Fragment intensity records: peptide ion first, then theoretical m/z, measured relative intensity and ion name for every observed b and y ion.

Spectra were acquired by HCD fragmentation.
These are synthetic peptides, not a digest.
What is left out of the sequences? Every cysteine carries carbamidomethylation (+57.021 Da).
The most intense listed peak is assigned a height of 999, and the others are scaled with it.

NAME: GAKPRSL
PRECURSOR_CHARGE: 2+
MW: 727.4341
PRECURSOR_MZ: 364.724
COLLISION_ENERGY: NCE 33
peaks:
472.288 / 999 y4
600.383 / 150 y5
132.102 / 60 y1
300.695 / 50 y5(2+)
299.177 / 40 b6(2+)
129.066 / 30 b2
375.235 / 30 y3
257.161 / 10 b3
336.214 / 10 y6(2+)

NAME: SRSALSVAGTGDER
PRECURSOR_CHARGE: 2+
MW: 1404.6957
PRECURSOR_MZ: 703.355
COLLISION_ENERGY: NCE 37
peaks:
304.162 / 999 y2
1102.549 / 609 b12
175.119 / 240 y1
891.417 / 170 y9
705.316 / 120 y7
1162.570 / 120 y12
1004.501 / 90 y10
244.140 / 70 b2
701.394 / 70 b7
634.279 / 60 y6
772.431 / 60 b8
804.385 / 60 y8
1075.538 / 60 y11
602.326 / 50 b6
829.453 / 50 b9
1231.591 / 40 b13
515.294 / 30 b5
331.172 / 20 b3
402.210 / 20 b4
476.210 / 20 y4
930.500 / 20 b10
987.522 / 20 b11
577.258 / 10 y5

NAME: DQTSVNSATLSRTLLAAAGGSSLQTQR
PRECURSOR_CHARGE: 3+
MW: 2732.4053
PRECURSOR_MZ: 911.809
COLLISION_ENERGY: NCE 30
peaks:
933.475 / 999 y9
1102.093 / 529 y22(2+)
1004.512 / 509 y10
244.093 / 450 b2
876.453 / 360 y8
1075.549 / 300 y11
1245.667 / 240 y25(2+)
1146.586 / 220 y12
1195.143 / 220 y24(2+)
966.037 / 190 y19(2+)
1045.072 / 170 y21(2+)
345.140 / 160 b3
732.400 / 150 y6
819.432 / 150 y7
1151.627 / 130 y23(2+)
404.225 / 110 y3
1001.556 / 110 y20(2+)
1259.670 / 110 y13
175.119 / 100 y1
532.284 / 100 y4
645.368 / 100 y5
858.971 / 80 y17(2+)
737.878 / 50 b14(2+)
829.939 / 50 b16(2+)
865.458 / 50 b17(2+)
432.173 / 40 b4
681.336 / 40 b13(2+)
794.420 / 40 b15(2+)
815.455 / 40 y16(2+)
1474.750 / 40 b14
303.178 / 20 y2
502.760 / 10 y10(2+)
531.241 / 10 b5
538.278 / 10 y11(2+)
1372.754 / 10 y14
1658.871 / 10 b16

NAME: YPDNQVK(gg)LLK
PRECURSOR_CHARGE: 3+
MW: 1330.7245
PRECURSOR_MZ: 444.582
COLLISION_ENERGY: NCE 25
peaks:
584.838 / 999 y9(2+)
615.419 / 849 y4
618.252 / 509 b5
147.113 / 290 y1
373.281 / 290 y3
260.197 / 220 y2
714.487 / 150 y5
717.320 / 150 b6
490.193 / 90 b4
536.311 / 60 y8(2+)
376.150 / 40 b3
959.458 / 40 b7
261.123 / 30 b2
308.213 / 30 y4(2+)
357.747 / 30 y5(2+)
478.798 / 30 y7(2+)
480.233 / 30 b7(2+)
956.589 / 30 y7
1071.616 / 30 y8
842.546 / 20 y6
421.777 / 10 y6(2+)

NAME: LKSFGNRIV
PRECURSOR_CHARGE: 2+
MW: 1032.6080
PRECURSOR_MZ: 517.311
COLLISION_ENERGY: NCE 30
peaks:
792.436 / 999 y7
460.769 / 270 y8(2+)
242.186 / 220 b2
705.404 / 150 y6
558.336 / 100 y5
118.086 / 60 y1
329.218 / 50 b3
458.772 / 30 b8(2+)
920.531 / 30 y8
402.230 / 20 b7(2+)
476.287 / 20 b4
387.271 / 10 y3

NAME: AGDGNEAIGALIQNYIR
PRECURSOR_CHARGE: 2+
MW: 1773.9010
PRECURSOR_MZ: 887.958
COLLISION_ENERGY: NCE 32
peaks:
1047.595 / 999 y9
1160.679 / 390 y10
1231.716 / 260 y11
919.536 / 200 y7
693.368 / 190 y5
806.452 / 180 y6
990.573 / 140 y8
615.237 / 110 b7
175.119 / 100 y1
544.200 / 100 b6
565.309 / 100 y4
244.093 / 70 b3
1360.758 / 70 y12
301.114 / 60 b4
415.157 / 50 b5
451.266 / 50 y3
288.203 / 40 y2
728.321 / 40 b8
856.380 / 20 b10
969.464 / 20 b11
1474.801 / 10 y13

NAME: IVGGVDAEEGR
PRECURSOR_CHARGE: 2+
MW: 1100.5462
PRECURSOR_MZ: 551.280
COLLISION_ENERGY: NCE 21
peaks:
889.401 / 999 y9
213.160 / 490 b2
676.290 / 210 y6
494.738 / 130 y10(2+)
426.271 / 70 b5
445.204 / 70 y9(2+)
327.203 / 60 b4
832.380 / 60 y8
988.469 / 60 y10
561.263 / 50 y5
270.181 / 40 b3
775.358 / 40 y7
490.226 / 30 y4
232.140 / 20 y2
361.183 / 20 y3
541.298 / 20 b6

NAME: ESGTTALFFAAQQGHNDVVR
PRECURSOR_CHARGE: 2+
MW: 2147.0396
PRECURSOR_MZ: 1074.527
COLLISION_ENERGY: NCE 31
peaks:
1488.734 / 999 y13
1341.666 / 929 y12
1194.597 / 869 y11
1123.560 / 759 y10
796.406 / 460 y7
1052.523 / 440 y9
924.465 / 350 y8
1601.818 / 340 y14
660.320 / 210 b7
373.256 / 200 y3
602.326 / 200 y5
175.119 / 170 y1
739.385 / 160 y6
547.236 / 150 b6
744.871 / 110 y13(2+)
274.187 / 100 y2
801.413 / 90 y14(2+)
488.283 / 80 y4
807.388 / 70 b8
1672.855 / 70 y15
887.455 / 60 y16(2+)
671.337 / 50 y12(2+)
836.931 / 50 y15(2+)
966.490 / 50 y18(2+)
375.151 / 40 b4
1025.494 / 40 b10